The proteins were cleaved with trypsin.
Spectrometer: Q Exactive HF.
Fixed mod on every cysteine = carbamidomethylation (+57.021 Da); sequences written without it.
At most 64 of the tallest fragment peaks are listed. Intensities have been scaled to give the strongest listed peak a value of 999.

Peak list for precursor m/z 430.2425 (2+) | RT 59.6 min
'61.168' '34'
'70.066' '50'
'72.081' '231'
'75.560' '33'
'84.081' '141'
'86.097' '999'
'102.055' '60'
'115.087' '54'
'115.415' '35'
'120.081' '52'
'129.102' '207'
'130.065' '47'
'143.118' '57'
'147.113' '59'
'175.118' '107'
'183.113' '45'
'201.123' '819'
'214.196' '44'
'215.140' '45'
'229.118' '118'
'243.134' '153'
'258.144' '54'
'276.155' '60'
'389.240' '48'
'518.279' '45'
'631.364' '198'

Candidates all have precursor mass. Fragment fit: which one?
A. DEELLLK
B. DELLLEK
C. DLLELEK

Best fit: C
Ion matches (b and y): 1 for A, 3 for B and 6 for C.

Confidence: secure
Peak annotations: {"Imm-K-NH3": 84.081, "Imm-L/I": 86.097, "Imm-E": 102.055, "y1-H2O": 129.102, "y1": 147.113, "a2": 201.123, "int. LE-CO": 215.140, "b2": 229.118, "int. LE": 243.134, "y2-H2O": 258.144, "y2": 276.155, "y3": 389.240, "y4": 518.279, "y5": 631.364}